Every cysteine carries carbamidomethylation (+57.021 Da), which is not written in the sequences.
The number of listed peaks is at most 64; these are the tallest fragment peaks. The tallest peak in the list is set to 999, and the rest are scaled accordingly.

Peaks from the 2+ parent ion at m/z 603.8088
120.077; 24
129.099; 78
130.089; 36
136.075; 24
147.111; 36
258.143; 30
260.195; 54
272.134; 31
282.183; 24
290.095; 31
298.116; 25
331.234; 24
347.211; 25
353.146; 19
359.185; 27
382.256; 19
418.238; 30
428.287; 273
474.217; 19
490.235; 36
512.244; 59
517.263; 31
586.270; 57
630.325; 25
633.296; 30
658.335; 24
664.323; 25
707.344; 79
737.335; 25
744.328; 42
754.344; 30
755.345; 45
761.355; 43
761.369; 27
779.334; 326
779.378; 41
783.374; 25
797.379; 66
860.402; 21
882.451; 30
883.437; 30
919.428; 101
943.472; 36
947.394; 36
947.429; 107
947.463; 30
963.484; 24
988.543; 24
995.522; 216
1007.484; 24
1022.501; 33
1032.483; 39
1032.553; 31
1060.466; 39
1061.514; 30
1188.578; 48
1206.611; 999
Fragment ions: {"y1 +K": 147.111, "y2 +I": 260.195, "y3 +A": 331.234, "y4 +P": 428.287, "y9": 1032.553, "b3 +SSD": 290.095, "b7": 779.334, "b9 +PA": 947.429, "b9(2+)": 474.217, "a9": 919.428, "precursor": 1206.611, "internal PAI": 282.183}
Candidate: SSDAFRDPAIK
Confidence: 99%
Mods: none
Calculated monoisotopic mass: 1205.6041 Da
Explained intensity: 54%
Cleavages seen: 6 of 10
Taxon: Mus musculus
Observed mass: 1205.603 Da
Residues the ladder does not order: A4-D7

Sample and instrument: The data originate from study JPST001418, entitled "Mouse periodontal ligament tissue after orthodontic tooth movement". Taxon: Mus musculus. Sample details: strain: C57BL/6J; material: periodontal ligament, mesial side (compression); treatment: orthodontic tooth movement (Ni-Ti coil spring, 25 gf); time: 14 days. Proteins were cut into peptides with trypsin. Instrument used: TripleTOF 5600.